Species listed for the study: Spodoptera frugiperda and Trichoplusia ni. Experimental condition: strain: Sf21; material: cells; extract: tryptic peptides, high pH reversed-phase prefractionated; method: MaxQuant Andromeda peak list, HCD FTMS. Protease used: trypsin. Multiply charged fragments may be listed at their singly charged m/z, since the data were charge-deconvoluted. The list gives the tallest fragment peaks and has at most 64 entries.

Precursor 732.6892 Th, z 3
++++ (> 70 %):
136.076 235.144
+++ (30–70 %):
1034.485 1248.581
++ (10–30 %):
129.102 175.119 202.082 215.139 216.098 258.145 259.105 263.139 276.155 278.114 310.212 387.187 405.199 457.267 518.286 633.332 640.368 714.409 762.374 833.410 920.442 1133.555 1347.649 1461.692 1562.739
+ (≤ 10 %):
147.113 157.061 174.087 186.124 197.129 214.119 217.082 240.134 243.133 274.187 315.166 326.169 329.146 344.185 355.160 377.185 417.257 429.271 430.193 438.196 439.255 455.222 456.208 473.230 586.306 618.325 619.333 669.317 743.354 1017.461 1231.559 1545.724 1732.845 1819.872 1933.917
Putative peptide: VYNSGLTNVDVNSAESENKR
P(correct): 99%
Formula: C90H146N28O36 | Calculated mass: 2195.0455 Da | Error: +0.1 ppm | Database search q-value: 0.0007 | Taxon: Spodoptera frugiperda | Order not shown by the fragments: V1-Y2, G5-L6, S16-E17, N18-K19
Interpreted peaks: 136.076 (immonium Y) | 235.144 (a2) | 1248.581 (y11) | 1034.485 (y9) | 1133.555 (y10) | 920.442 (y8) | 263.139 (b2) | 1562.739 (y14) | 202.082 (internal-NS) | 175.119 (y1) | 633.332 (y5) | 1347.649 (y12) | 1461.692 (y13) | 216.098 (internal-TN) | 258.145 (internal-SGL) | 833.410 (y7) | 762.374 (y6) | 259.105 (internal-NSG) | 278.114 (internal-YN) | 215.139 (internal-LT) | 1017.461 (y9-NH3) | 1231.559 (y11-NH3) | 214.119 (internal-NV) | 430.193 (internal-TNVD) | 1819.872 (y17) | 417.257 (y3) | 1545.724 (b15-H2O) | 186.124 (internal-NV-CO) | 197.129 (internal-LT-H2O) | 329.146 (internal-NVD) | 240.134 (internal-SGL-H2O) | 217.082 (internal-ES) | 1732.845 (y16) | 174.087 (internal-NS-CO) | 1933.917 (y18) | 377.185 (b3) | 315.166 (internal-TNV)